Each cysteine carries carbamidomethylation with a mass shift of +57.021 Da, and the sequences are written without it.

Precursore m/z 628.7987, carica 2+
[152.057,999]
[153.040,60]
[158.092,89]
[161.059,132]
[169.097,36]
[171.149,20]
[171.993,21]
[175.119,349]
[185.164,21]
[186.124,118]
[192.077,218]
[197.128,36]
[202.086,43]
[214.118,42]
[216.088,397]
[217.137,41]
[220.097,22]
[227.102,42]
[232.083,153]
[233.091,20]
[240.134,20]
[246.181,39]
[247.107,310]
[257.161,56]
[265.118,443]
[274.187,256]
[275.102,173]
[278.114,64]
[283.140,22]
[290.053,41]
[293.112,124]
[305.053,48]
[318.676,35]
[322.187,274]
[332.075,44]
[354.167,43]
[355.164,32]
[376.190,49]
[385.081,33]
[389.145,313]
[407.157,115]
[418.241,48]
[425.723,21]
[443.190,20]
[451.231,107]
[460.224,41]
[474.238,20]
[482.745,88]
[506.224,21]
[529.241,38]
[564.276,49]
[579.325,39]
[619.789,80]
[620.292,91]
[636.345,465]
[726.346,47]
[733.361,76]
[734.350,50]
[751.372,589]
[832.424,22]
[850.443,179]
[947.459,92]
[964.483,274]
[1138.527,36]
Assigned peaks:
- y1 +R, 175.119
- y2 +F, 322.187
- y3 +E, 451.231
- y4 +K, 579.325
- y5 +G, 636.345
- y5²⁺, 318.676
- y6 +D, 751.372
- y6²⁺, 376.190
- y7 +V, 850.443
- y7²⁺, 425.723
- y8 +N, 964.483
- y8²⁺, 482.745
- y9²⁺ +Y, 564.276
- b2 +EY, 293.112
- b3 +N, 407.157
- b4 +V, 506.224
- y1-NH3, 158.092
- y6-H2O, 733.361
- y6-NH3, 734.350
- y7-H2O, 832.424
- y8-NH3, 947.459
- b2-H2O, 275.102
- b3-H2O, 389.145
- a2, 265.118
- p-H2O²⁺, 619.789
- GK internal, 186.124
- NV internal, 214.118
- YN internal, 278.114
- p-H2O²⁺ isotope, 620.292
Possible identities: {"EYNVDGKEFR": "99%"}
Formula: C55H81N15O19
Monoisotopic mass: 1255.5833 Da
Error: -0.4 ppm
Matched intensity: 56%
Observed mass: 1255.583 Da
Order not fixed by the main ion series: none

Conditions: Organisms in this study: Alteromonas macleodii and Ruegeria pomeroyi DSS-3. Recorded for this sample: strain: DSS-3; material: cells; medium: glucose + acetate. The digest was prepared with trypsin. The instrument in this experiment was Orbitrap Fusion.